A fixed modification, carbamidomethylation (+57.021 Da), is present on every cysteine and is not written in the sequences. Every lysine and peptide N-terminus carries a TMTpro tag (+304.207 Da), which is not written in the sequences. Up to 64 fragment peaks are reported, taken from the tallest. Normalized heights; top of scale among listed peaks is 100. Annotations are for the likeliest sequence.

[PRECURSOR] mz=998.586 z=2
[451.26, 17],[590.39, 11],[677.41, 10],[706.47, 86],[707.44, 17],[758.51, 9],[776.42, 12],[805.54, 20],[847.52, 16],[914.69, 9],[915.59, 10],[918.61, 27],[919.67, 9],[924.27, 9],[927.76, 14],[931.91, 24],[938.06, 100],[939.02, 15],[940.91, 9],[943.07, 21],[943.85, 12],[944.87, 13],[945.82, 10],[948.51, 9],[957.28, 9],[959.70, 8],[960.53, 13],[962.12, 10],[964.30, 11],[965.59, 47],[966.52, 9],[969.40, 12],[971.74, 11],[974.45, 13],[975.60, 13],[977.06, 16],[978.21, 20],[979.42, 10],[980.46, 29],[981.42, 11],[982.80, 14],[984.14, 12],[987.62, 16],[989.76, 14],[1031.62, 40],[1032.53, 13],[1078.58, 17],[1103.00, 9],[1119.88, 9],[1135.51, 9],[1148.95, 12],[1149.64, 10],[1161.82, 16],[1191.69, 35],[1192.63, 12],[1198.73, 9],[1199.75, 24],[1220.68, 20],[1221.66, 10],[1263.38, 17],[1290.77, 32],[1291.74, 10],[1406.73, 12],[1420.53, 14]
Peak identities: 706.47 (y(4)), 965.59 (y(6)), 1031.62 (b(8)), 1191.69 (b(9)), 1290.77 (b(10)), 918.61 (b(7)), 1220.68 (y(9)), 805.54 (y(5)), 707.44 (y(4) iso1), 451.26 (y(1)), 1078.58 (y(7)), 847.52 (b(6)), 989.76 (parent-H2O(2+)), 1032.53 (b(8) iso1), 776.42 (b(5)), 1192.63 (b(9) iso1), 1406.73 (y(11)), 590.39 (b(3)), 1291.74 (b(10) iso1), 677.41 (b(4)), 1221.66 (y(9) iso1), 1149.64 (y(8)), 966.52 (y(6) iso1), 948.51 (y(6)-NH3), 758.51 (b(5)-H2O), 919.67 (b(7) iso1)
Possible identities:
1) TALSVAALCVPASK, very high
Modified residues: only the fixed ones; Theoretical neutral mass: 1995.1684 Da; Explained intensity: 47%; Bonds covered: 9 of 13; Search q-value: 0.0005; Protein: Ankyrin repeat domain-containing protein 50 (ANKRD50, Q9ULJ7); Protein positions: 712-725; Stretches of unproven order: T1-L3, P11-S13

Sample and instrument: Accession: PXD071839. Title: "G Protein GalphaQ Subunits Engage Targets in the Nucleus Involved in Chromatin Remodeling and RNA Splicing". Sample species: Homo sapiens. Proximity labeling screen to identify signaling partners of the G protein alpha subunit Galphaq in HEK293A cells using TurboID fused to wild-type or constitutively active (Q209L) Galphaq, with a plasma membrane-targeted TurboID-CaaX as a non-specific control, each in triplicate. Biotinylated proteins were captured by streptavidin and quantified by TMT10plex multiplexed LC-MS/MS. Conditions of this sample: strain: HEK293A; material: cells; extract: streptavidin pulldown of biotinylated proteins; multiplexed conditions: Galphaq(Q209L)-TurboID, Galphaq(wild type)-TurboID, TurboID-CaaX control. Digest: trypsin. Mass spectrometer Orbitrap Fusion, fragmentation CID. Low-resolution MS/MS; allow 0.5 m/z on fragment masses.